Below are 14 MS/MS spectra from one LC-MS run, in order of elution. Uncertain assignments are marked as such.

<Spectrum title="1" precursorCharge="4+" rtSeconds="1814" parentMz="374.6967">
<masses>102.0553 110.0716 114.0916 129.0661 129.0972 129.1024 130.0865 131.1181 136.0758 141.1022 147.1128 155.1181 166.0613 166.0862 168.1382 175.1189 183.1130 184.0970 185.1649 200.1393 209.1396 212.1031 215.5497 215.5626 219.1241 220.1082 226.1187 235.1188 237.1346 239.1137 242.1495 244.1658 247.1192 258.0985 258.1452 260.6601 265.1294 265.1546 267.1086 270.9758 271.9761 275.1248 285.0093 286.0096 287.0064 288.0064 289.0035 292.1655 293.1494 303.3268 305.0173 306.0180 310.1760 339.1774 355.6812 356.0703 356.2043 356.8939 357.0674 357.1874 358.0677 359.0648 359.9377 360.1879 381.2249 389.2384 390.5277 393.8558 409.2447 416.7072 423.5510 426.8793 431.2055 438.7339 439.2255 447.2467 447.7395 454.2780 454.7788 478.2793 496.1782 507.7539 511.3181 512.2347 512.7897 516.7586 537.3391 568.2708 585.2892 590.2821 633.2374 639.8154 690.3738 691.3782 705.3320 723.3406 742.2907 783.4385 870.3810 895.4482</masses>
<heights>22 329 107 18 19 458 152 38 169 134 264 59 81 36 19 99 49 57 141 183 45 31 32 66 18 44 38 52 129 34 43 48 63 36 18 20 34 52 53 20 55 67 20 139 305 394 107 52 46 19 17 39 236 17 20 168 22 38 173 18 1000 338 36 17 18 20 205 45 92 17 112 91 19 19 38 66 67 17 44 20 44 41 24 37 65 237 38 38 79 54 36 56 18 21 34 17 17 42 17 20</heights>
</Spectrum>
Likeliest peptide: NIVHHENDKVYK [confident, 99%]
Calculated mass: 1494.7579 Da; Share of listed intensity explained: 33%; Bond coverage: 8 of 11
Fragment matches:
y1: 147.1128
y2: 310.1760
y3: 409.2447
y4: 537.3391
y7: 895.4482
y8++: 516.7586
y9++: 585.2892
y9+++: 390.5277
y10+++: 423.5510
y1-H2O: 129.1024
y1-NH3: 130.0865
y2-H2O: 292.1655
y2-NH3: 293.1494
y4-NH3++: 260.6601
y7-H2O++: 439.2255
y8-H2O++: 507.7539
a2: 200.1393
int(HEND): 496.1782
immonium E: 102.0553
immonium H: 110.0716
immonium Y: 136.0758

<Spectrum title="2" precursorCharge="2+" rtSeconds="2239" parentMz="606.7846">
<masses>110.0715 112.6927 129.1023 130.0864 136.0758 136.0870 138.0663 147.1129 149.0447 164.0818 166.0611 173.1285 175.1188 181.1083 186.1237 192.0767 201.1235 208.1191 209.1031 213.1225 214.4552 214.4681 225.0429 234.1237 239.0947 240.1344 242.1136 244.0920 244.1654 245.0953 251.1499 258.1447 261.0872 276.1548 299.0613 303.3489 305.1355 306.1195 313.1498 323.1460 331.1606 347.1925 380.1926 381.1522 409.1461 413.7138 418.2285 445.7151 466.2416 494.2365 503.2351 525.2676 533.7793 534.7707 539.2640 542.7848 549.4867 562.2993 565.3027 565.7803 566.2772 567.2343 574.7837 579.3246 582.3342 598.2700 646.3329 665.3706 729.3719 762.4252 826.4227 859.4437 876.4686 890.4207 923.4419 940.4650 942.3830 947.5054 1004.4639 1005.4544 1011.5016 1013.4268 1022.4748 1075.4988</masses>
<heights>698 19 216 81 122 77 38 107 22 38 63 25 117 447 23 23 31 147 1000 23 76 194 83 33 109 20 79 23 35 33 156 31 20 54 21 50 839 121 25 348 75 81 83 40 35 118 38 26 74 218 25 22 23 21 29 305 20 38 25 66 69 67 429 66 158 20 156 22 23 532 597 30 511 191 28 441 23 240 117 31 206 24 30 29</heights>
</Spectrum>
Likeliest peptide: HANPM(ox)PNLM(ox)R [confident, 98%]
Calculated mass: 1211.5539 Da; Share of listed intensity explained: 56%; Bond coverage: 5 of 9
Fragment matches:
y1: 175.1188
y5: 646.3329
y7: 890.4207
y7++: 445.7151
y8: 1004.4639
y9: 1075.4988
b2: 209.1031
b3: 323.1460
b5: 567.2343
y5-CH4SO: 582.3342
y6-CH4SO: 729.3719
y7-CH4SO: 826.4227
y7-CH4SO++: 413.7138
y8-CH4SO: 940.4650
y9-CH4SO: 1011.5016
b3-H2O: 305.1355
b3-NH3: 306.1195
b5-CH4SO: 503.2351
b7-NH3++: 381.1522
a2: 181.1083
parent-CH4SO++: 574.7837
parent-NH3++: 598.2700
immonium H: 110.0715

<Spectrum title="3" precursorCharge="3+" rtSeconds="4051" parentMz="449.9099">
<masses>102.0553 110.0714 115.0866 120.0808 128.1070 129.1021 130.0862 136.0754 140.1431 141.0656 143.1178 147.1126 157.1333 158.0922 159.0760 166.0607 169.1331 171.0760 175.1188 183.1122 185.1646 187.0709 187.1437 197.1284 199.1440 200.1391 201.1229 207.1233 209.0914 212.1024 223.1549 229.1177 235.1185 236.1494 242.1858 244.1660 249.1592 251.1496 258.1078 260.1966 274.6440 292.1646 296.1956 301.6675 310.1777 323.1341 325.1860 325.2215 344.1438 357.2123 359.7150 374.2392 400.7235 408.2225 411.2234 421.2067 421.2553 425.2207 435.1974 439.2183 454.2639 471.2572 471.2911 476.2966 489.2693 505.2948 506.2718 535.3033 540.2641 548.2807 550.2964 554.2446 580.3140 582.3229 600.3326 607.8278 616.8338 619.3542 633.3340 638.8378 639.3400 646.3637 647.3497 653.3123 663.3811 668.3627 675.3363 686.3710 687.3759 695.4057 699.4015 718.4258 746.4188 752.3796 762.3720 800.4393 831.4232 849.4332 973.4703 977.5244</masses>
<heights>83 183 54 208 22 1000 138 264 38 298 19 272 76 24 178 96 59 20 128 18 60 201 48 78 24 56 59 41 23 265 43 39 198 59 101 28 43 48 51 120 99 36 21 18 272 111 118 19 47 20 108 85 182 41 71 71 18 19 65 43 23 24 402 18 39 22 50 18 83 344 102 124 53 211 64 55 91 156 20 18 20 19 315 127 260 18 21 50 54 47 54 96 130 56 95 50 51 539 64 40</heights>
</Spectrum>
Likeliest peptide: ADALKPVVDEYK [confident, 99%]
Calculated mass: 1346.7082 Da; Share of listed intensity explained: 38%; Bond coverage: 11 of 11
Fragment matches:
y1: 147.1126
y2: 310.1777
y3: 439.2183
y4: 554.2446
y5: 653.3123
y6: 752.3796
y7: 849.4332
y7++: 425.2207
y8: 977.5244
y8++: 489.2693
y11++: 638.8378
b2: 187.0709
b3: 258.1078
b7: 695.4057
y1-H2O: 129.1021
y1-NH3: 130.0862
y2-H2O: 292.1646
y3-H2O: 421.2067
y7-H2O: 831.4232
a2: 159.0760
int(PVV): 296.1956
int(KPV): 325.2215
int(VDE): 344.1438
int(PVVD): 411.2234
int(PVVDE): 540.2641
immonium E: 102.0553
immonium Y: 136.0754
y11++ M+1: 639.3400

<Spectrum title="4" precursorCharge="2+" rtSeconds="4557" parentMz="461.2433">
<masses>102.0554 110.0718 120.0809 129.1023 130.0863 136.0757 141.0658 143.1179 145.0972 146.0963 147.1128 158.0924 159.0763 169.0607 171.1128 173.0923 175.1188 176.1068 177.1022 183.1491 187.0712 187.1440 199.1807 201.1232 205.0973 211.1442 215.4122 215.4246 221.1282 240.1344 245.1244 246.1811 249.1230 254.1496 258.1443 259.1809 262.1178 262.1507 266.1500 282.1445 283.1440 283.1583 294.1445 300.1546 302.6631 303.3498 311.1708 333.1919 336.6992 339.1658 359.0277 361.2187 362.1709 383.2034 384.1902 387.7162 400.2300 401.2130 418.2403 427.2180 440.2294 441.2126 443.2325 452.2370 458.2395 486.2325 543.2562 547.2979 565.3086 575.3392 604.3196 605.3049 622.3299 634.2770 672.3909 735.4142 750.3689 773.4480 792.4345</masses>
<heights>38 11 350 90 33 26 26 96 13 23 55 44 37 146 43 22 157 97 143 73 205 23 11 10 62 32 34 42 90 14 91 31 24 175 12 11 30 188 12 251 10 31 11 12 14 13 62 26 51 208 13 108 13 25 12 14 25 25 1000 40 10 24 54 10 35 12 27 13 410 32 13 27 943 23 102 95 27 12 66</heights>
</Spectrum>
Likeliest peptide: unidentified

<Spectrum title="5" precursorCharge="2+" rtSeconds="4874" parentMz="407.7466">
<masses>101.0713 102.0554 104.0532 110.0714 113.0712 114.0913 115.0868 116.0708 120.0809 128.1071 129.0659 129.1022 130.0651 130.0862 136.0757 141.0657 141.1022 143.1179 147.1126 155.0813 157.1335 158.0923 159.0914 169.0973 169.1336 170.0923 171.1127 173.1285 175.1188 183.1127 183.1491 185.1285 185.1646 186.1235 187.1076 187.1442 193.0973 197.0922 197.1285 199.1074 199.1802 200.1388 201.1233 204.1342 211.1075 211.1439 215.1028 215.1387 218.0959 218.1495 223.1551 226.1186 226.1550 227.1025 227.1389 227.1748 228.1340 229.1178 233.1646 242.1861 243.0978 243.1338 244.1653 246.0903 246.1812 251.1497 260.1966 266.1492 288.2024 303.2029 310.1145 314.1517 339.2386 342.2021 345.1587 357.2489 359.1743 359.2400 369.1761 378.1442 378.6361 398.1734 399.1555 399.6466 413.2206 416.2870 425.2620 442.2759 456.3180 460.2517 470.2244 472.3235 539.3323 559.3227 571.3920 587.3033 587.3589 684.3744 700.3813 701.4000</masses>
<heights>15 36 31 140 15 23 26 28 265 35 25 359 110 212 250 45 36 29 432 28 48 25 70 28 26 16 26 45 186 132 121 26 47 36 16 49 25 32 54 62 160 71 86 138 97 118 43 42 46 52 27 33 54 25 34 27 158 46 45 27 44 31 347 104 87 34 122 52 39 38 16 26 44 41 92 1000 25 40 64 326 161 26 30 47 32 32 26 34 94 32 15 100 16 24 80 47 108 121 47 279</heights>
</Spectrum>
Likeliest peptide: INMVPLK [confident, 98%]
Calculated mass: 813.4782 Da; Share of listed intensity explained: 39%; Bond coverage: 6 of 6
Fragment matches:
y1: 147.1126
y2: 260.1966
y3: 357.2489
y4: 456.3180
y5: 587.3589
y6: 701.4000
b2: 228.1340
b3: 359.1743
y1-H2O: 129.1022
y1-NH3: 130.0862
y2-H2O: 242.1861
y3-H2O: 339.2386
y6-NH3: 684.3744
b2-NH3: 211.1075
a2: 200.1388
int(NMV): 345.1587
immonium M: 104.0532

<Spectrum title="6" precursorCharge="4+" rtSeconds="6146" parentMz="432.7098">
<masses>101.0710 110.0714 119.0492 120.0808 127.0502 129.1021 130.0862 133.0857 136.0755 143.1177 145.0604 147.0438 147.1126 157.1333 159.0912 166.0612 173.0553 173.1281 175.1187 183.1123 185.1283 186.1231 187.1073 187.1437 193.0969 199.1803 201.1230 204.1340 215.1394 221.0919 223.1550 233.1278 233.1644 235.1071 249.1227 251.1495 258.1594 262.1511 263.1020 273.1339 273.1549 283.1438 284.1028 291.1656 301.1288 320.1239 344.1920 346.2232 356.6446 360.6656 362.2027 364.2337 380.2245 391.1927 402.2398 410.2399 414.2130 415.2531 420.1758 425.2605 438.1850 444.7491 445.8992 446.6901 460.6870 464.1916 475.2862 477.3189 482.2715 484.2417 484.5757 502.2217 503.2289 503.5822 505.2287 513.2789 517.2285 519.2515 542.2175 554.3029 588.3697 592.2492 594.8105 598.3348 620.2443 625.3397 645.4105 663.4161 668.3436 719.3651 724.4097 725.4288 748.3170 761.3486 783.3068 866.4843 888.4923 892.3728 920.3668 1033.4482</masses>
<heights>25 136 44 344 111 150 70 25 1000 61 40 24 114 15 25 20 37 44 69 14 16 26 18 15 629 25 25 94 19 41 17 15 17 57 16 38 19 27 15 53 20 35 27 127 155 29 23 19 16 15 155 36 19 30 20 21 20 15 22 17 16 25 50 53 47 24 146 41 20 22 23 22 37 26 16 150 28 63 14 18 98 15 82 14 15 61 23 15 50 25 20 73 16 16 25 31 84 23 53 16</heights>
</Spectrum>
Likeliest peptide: GYGDFYHYHLLASGK [confident, 99%]
Calculated mass: 1726.8104 Da; Share of listed intensity explained: 74%; Bond coverage: 13 of 14
Fragment matches:
y1: 147.1126
y2: 204.1340
y3: 291.1656
y4: 362.2027
y5: 475.2862
y6: 588.3697
y7: 725.4288
y8: 888.4923
y8++: 444.7491
y9++: 513.2789
y10++: 594.8105
y11++: 668.3436
y11+++: 445.8992
y12+++: 484.2417
b2: 221.0919
y1-H2O: 129.1021
y1-NH3: 130.0862
y2-H2O: 186.1231
y2-NH3: 187.1073
y3-H2O: 273.1549
y4-H2O: 344.1920
a2: 193.0969
int(SG-H2O): 127.0502
int(SG): 145.0604
int(LA-CO): 157.1333
int(GD): 173.0553
int(LA): 185.1283
int(HL-CO): 223.1550
int(DF-CO): 235.1071
int(HL): 251.1495
int(DF): 263.1020
int(YH-CO): 273.1339
int(YH): 301.1288
int(GDF): 320.1239
int(HLL): 364.2337
int(YHL): 414.2130
int(HYH): 438.1850
int(YHY): 464.1916
immonium H: 110.0714
immonium F: 120.0808
immonium Y: 136.0755
y12+++ M+1: 484.5757

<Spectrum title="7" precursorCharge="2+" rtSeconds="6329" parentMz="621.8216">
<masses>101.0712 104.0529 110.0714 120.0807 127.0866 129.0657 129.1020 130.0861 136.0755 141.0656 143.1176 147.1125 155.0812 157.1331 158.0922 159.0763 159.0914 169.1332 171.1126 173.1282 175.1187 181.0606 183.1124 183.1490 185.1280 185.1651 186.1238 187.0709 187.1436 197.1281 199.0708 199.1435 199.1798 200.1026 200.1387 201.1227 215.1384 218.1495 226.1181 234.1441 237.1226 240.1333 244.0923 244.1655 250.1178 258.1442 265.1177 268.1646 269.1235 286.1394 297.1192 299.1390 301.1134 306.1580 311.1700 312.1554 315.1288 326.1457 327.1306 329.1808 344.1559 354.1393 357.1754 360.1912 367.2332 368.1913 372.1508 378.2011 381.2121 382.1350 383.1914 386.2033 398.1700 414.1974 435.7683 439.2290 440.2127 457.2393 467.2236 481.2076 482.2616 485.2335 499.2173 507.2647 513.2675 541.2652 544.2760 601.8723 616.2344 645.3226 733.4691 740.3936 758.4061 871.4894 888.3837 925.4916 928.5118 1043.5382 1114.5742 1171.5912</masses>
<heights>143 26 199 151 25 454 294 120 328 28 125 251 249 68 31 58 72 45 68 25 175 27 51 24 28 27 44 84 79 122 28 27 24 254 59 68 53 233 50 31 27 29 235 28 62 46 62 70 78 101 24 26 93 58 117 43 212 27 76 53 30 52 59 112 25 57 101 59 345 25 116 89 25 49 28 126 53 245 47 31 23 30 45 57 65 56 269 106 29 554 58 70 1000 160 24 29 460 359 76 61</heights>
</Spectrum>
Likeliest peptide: AGADGILTYYAK [confident, 99%]
Calculated mass: 1241.6292 Da; Share of listed intensity explained: 73%; Bond coverage: 11 of 11
Fragment matches:
y1: 147.1125
y2: 218.1495
y3: 381.2121
y4: 544.2760
y5: 645.3226
y6: 758.4061
y7: 871.4894
y8: 928.5118
y9: 1043.5382
y10: 1114.5742
y11: 1171.5912
b2: 129.0657
b3: 200.1026
b4: 315.1288
b5: 372.1508
b6: 485.2335
y1-H2O: 129.1020
y1-NH3: 130.0861
y2-H2O: 200.1387
y2-NH3: 201.1227
y6-H2O: 740.3936
y9-H2O++: 513.2675
b4-H2O: 297.1192
b5-H2O: 354.1393
b6-H2O: 467.2236
a2: 101.0712
a5: 344.1559
a6: 457.2393
int(GI-CO): 143.1176
int(AD-CO): 159.0763
int(GI): 171.1126
int(AD): 187.0709
int(LT-CO): 187.1436
int(LT-H2O): 197.1281
int(LT): 215.1384
int(TY-CO): 237.1226
int(GAD): 244.0923
int(TY): 265.1177
int(DGI): 286.1394
int(YY-CO): 299.1390
int(GADG): 301.1134
int(YY): 327.1306
int(ADGI): 357.1754
int(LTY-H2O): 360.1912
int(LTY): 378.2011
int(YYA): 398.1700
int(TYYA): 499.2173
int(LTYY): 541.2652
immonium Y: 136.0755

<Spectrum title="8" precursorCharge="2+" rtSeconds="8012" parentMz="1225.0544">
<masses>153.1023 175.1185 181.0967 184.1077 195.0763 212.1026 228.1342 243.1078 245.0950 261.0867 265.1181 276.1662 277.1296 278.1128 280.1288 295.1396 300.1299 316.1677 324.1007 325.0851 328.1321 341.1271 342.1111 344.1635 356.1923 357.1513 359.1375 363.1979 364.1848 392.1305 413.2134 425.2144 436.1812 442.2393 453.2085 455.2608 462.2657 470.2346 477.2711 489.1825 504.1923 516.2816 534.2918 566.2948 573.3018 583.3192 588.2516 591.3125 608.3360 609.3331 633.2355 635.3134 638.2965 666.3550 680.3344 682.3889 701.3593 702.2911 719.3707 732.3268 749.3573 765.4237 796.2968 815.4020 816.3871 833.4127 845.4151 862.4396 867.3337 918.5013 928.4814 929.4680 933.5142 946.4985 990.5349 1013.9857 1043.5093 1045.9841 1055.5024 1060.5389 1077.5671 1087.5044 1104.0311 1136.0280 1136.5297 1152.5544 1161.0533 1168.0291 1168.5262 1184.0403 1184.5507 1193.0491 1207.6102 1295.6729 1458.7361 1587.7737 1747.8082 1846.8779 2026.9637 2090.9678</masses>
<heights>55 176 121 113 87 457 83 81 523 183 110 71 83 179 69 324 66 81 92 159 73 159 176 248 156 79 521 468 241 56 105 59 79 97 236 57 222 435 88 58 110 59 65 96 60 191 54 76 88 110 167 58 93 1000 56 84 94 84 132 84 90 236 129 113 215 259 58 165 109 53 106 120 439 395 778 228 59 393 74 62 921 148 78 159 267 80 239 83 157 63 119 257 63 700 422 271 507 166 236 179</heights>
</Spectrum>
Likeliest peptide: unknown

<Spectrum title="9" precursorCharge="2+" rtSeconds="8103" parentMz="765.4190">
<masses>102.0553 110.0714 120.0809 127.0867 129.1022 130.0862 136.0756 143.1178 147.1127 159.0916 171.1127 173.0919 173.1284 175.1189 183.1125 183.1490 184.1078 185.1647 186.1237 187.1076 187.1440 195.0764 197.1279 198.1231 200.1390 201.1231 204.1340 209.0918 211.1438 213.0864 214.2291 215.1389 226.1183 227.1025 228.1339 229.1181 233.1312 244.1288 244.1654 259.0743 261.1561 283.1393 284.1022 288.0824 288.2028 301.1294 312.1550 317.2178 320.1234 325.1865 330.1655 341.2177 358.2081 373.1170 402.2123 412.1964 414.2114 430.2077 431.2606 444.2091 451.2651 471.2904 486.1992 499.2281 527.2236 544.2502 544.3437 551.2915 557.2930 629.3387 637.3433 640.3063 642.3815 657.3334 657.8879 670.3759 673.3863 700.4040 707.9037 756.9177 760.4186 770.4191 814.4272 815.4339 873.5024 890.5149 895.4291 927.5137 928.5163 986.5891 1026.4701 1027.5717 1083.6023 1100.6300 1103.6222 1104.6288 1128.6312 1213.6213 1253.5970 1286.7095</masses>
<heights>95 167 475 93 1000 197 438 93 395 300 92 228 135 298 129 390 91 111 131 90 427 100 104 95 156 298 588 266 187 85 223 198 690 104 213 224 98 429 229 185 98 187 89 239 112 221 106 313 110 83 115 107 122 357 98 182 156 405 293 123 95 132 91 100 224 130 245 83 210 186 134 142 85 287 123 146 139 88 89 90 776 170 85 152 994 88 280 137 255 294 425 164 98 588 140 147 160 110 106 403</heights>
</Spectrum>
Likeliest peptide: no reliable match

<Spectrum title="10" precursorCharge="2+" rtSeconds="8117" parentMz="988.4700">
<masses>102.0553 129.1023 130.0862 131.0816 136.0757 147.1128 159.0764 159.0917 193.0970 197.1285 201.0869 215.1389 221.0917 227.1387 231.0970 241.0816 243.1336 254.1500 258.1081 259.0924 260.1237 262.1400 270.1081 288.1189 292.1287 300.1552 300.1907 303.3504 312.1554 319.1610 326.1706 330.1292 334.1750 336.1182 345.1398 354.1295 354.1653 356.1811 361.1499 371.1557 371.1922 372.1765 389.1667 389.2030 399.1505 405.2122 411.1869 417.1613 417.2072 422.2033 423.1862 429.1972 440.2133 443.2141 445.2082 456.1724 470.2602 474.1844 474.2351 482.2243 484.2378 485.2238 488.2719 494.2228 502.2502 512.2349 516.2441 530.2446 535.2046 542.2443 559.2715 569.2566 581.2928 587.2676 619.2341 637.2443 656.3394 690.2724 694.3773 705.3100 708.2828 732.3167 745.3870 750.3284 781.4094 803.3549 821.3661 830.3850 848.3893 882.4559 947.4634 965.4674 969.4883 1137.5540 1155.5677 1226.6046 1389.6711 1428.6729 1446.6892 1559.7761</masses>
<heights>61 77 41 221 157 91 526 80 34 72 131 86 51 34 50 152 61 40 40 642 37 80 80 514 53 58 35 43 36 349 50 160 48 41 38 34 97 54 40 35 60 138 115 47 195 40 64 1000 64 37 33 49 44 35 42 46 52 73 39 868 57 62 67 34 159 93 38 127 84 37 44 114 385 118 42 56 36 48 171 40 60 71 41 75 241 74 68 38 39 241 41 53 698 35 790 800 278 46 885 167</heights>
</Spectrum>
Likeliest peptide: unidentified

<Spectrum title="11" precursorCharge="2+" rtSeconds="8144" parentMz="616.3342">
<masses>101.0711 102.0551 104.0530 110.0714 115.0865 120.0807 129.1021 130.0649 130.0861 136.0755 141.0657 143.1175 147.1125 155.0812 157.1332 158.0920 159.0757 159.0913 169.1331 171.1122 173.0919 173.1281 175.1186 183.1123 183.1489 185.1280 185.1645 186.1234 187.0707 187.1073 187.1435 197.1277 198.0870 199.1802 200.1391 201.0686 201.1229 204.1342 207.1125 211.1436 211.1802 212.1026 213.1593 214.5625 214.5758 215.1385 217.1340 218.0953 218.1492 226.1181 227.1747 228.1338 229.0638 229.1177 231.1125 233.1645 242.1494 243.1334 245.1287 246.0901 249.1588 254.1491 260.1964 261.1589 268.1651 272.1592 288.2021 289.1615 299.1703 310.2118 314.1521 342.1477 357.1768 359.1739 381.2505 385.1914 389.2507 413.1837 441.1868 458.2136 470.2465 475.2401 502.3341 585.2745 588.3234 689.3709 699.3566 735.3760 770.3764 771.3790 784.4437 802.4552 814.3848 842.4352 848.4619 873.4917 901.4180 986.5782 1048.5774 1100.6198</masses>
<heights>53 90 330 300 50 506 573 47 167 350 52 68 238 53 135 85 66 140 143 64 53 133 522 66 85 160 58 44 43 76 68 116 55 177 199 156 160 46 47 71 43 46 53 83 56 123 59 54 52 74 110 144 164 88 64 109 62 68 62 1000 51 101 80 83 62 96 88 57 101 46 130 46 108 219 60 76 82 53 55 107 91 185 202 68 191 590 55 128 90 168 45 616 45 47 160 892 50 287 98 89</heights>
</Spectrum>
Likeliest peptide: MNIALTIWNR [confident, 99%]
Calculated mass: 1230.6543 Da; Share of listed intensity explained: 47%; Bond coverage: 9 of 9
Fragment matches:
y1: 175.1186
y2: 289.1615
y3: 475.2401
y4: 588.3234
y5: 689.3709
y6: 802.4552
y7: 873.4917
y8: 986.5782
y9: 1100.6198
b2: 246.0901
b3: 359.1739
y1-NH3: 158.0920
y3-NH3: 458.2136
y6-H2O: 784.4437
b2-NH3: 229.0638
b3-NH3: 342.1477
b4-NH3: 413.1837
a2: 218.0953
int(IA-CO): 157.1332
int(IA): 185.1280
int(LT-CO): 187.1435
int(LT-H2O): 197.1277
int(NI-CO): 200.1391
int(LT): 215.1385
int(NI): 228.1338
int(NIA): 299.1703
immonium M: 104.0530
immonium W: 159.0913

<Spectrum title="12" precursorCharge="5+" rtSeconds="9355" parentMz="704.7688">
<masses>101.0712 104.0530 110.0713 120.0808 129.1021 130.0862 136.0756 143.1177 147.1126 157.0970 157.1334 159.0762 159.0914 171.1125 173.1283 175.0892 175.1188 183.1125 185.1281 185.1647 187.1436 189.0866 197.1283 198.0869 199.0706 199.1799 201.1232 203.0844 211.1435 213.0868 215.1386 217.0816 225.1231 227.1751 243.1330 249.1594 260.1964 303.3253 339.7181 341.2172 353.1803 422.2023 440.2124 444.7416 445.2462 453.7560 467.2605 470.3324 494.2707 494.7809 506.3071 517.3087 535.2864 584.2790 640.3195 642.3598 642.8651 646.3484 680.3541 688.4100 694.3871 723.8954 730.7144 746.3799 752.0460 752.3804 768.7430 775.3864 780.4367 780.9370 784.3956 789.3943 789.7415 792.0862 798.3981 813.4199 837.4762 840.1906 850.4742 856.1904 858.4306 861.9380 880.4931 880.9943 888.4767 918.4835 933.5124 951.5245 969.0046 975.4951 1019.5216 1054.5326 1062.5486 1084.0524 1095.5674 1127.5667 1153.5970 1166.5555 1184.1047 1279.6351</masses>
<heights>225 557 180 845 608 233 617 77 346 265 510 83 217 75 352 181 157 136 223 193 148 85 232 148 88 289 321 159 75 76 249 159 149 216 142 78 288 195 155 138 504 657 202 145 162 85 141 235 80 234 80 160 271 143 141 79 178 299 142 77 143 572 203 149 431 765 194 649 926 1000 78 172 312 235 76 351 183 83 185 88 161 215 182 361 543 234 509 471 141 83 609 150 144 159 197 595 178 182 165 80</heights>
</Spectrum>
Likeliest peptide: VGVLHSLSGTMAISETTLKDTMLM(ox)LIDEQNKK [likely, 65%]; alternatively VGVLHSLSGTMAISETTLKDTM(ox)LMLIDEQNKK [unlikely, 35%]
Fragment matches (top candidate):
y1: 147.1126
y4: 517.3087
y5: 646.3484
y8++: 494.2707
y14++: 861.9380
y15++: 918.4835
y16++: 969.0046
y17++: 1019.5216
y18++: 1084.0524
y19++: 1127.5667
y19+++: 752.0460
y20++: 1184.1047
y20+++: 789.7415
y21+++: 813.4199
b2: 157.0970
b5: 506.3071
b9: 850.4742
b10: 951.5245
b12: 1153.5970
y1-NH3: 130.0862
y19-CH4SO++: 1095.5674
b7-H2O: 688.4100
b10-H2O: 933.5124
b10-H2O++: 467.2605
b21-H2O++: 1062.5486
a2: 129.1021
immonium Q: 101.0712
immonium M: 104.0530
immonium H: 110.0713
y19+++ M+1: 752.3804

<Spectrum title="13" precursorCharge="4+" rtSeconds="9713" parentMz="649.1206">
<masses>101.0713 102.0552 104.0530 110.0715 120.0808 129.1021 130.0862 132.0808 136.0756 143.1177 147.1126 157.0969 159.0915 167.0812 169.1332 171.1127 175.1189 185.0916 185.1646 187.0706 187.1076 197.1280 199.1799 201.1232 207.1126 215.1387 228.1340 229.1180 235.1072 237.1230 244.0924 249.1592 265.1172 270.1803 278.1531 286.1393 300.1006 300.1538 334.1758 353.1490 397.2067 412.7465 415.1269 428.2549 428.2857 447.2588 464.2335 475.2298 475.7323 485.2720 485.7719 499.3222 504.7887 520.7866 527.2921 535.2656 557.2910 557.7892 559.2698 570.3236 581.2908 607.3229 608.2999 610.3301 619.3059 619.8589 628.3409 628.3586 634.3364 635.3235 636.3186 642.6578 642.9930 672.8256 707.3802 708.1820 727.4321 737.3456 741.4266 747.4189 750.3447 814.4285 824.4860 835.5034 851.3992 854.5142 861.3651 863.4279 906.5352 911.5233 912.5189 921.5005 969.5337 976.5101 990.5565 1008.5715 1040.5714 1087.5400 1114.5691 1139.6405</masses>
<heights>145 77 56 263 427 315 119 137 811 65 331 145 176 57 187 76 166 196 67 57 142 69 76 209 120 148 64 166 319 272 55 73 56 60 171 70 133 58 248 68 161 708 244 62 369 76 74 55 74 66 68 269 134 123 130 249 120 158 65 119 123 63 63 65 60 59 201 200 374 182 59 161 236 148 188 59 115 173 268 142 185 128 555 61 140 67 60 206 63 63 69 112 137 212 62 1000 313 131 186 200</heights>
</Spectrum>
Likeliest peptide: NKGVQTLLDAVVAYLPSPVEAPAIK [confident, 99%]
Calculated mass: 2592.4527 Da; Share of listed intensity explained: 47%; Bond coverage: 15 of 24
Fragment matches:
y1: 147.1126
y4: 428.2857
y5: 499.3222
y7: 727.4321
y8: 824.4860
y8++: 412.7465
y9: 911.5233
y10: 1008.5715
y10++: 504.7887
b5: 527.2921
b6: 628.3409
b7: 741.4266
b8: 854.5142
b9: 969.5337
b9++: 485.2720
b10: 1040.5714
b10++: 520.7866
b11: 1139.6405
b11++: 570.3236
b12++: 619.8589
y1-H2O: 129.1021
y1-NH3: 130.0862
y9-H2O++: 447.2588
y10-H2O: 990.5565
b6-H2O: 610.3301
int(AVV): 270.1803
int(DAV): 286.1393
int(LDA): 300.1538
int(VAY): 334.1758
int(PVEA): 397.2067
int(PSPVEA): 581.2908
immonium Q: 101.0713
immonium E: 102.0552
immonium Y: 136.0756
b9++ M+1: 485.7719
y9 M+1: 912.5189

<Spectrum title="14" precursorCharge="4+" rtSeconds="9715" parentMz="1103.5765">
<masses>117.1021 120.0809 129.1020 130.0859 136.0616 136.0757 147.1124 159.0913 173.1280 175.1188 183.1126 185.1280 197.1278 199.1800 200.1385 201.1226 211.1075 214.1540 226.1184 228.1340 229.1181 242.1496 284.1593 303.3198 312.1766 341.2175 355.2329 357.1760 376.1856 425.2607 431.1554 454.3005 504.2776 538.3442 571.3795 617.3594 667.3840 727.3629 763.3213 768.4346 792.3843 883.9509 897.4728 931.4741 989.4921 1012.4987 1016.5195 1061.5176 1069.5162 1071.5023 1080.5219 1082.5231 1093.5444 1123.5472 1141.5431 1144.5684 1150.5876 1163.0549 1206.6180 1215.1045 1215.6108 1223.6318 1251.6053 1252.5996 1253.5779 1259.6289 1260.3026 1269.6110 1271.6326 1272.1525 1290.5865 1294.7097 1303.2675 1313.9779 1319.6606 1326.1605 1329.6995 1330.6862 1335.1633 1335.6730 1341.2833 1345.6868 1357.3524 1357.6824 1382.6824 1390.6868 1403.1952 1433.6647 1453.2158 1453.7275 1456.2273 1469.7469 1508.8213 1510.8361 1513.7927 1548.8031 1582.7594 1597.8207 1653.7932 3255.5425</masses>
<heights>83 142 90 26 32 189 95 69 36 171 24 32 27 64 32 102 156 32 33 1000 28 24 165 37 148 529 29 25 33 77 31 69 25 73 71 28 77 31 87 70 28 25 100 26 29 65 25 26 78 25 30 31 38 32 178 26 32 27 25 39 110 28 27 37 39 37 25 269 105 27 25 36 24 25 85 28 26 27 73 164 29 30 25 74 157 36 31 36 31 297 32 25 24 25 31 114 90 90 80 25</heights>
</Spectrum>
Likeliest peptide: not identified

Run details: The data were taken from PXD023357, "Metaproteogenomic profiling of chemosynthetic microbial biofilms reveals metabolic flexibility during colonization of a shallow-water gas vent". Recorded for this sample: organism: microbial mat metagenome (Epsilon- and Gammaproteobacteria); material: filamentous microbial biofilm; setting: shallow-water marine gas vent, about 3 m depth; extract: total protein, Laemmli buffer and urea, in-gel trypsin digest; method: label-free nanoLC-MS/MS, C18, Q Exactive HF, data-dependent acquisition. The proteins had been digested by trypsin.